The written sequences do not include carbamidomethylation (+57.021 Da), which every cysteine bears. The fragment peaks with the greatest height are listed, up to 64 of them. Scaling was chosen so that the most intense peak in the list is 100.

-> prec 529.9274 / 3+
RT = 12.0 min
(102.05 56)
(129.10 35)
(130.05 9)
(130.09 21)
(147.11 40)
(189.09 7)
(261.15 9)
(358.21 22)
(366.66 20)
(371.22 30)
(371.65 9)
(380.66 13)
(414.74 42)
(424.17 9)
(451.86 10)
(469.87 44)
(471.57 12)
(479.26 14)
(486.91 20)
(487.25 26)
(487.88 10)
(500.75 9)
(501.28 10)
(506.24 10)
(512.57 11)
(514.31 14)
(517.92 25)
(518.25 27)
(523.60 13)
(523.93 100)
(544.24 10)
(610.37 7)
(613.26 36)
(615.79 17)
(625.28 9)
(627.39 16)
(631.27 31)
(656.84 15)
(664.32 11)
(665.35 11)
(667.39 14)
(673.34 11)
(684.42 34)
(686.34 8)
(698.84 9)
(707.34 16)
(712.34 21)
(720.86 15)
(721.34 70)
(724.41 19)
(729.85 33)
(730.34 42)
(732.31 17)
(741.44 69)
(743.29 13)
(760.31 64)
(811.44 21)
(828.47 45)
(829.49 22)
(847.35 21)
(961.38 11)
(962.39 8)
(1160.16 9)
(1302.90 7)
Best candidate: EERESESGGLRPNK
Match confidence: secure, 99%
Formula: C63H106N22O26; Calculated mass: 1586.7649 Da; Precursor error: -2.8 ppm; Intensity explained: 75%; Cleavages seen: 12 of 13; Observed mass: 1586.760 Da; Residues whose order the peaks leave open: R3-E4
Annotation: a1 (102.05), y1-H2O (129.10), y1-NH3 (130.09), y1 (147.11), y2 (261.15), y3 (358.21), y7++ (371.22), b6-H2O++ (371.65), b6++ (380.66), y8++ (414.74), b7++ (424.17), y9++ (479.26), y13+++ (486.91), y13+++ iso1 (487.25), y4 (514.31), precursor-H2O+++ (523.93), b4 (544.24), y5-NH3 (610.37), b5-H2O (613.26), b11++ (615.79), y5 (627.39), b5 (631.27), y12-NH3++ (656.84), b12++ (664.32), y12++ (665.35), y6-NH3 (667.39), y6 (684.42), b13-H2O++ (712.34), y13-H2O++ (720.86), b13++ (721.34), y7-NH3 (724.41), y13++ (729.85), a6 (732.31), y7 (741.44), b6-NH3 (743.29), b6 (760.31), y8-NH3 (811.44), y8 (828.47), b7 (847.35), b9 (961.38)

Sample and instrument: Source species: Homo sapiens. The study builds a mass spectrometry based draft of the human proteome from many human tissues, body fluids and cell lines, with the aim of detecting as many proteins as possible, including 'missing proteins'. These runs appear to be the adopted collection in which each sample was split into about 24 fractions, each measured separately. Digest: trypsin. Fragmentation | HCD.